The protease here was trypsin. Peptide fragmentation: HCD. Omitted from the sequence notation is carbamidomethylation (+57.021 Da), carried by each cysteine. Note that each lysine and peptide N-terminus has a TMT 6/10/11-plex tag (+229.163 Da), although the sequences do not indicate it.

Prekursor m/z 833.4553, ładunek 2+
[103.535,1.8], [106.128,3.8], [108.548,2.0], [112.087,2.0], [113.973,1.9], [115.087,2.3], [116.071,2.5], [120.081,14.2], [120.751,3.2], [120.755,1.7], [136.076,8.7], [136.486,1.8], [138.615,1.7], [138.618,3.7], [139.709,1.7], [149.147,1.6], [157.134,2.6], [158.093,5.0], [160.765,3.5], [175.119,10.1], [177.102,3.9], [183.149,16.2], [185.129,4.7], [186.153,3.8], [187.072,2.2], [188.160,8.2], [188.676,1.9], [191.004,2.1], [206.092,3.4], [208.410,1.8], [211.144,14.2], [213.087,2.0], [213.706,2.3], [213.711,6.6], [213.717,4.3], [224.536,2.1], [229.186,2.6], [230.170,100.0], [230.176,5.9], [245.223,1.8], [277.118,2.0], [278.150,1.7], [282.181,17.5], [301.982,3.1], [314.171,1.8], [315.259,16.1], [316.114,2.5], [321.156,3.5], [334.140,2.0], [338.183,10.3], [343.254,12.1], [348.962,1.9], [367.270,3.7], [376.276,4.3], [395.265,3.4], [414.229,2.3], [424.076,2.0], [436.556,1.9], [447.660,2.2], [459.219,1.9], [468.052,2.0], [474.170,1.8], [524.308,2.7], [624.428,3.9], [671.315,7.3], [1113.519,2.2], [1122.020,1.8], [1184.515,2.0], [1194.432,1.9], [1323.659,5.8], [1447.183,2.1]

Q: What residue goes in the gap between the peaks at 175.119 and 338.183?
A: The interval measures 163.064 and matches tyrosine (Y), residue mass 163.063.

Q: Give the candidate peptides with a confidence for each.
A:
1. IPLALEEGFEYR | 99%

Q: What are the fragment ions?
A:
y1: 175.119
y2: 338.183
y5: 671.315
y9: 1113.519
y11: 1323.659
b1: 343.254
b4: 624.428
y1-NH3: 158.093
y2-NH3: 321.156
a1: 315.259
int. PLA: 282.181
int. ALE: 314.171
int. EEG: 316.114
int. EGF: 334.140
int. PLAL: 395.265
int. PLALE: 524.308
immonium R-NH3: 112.087
immonium F: 120.081
immonium Y: 136.076
intact tag: 230.170

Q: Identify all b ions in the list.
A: b1 and b4.

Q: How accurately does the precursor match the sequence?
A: Since the calculated m/z is 833.4561, the error works out to -1.0 ppm.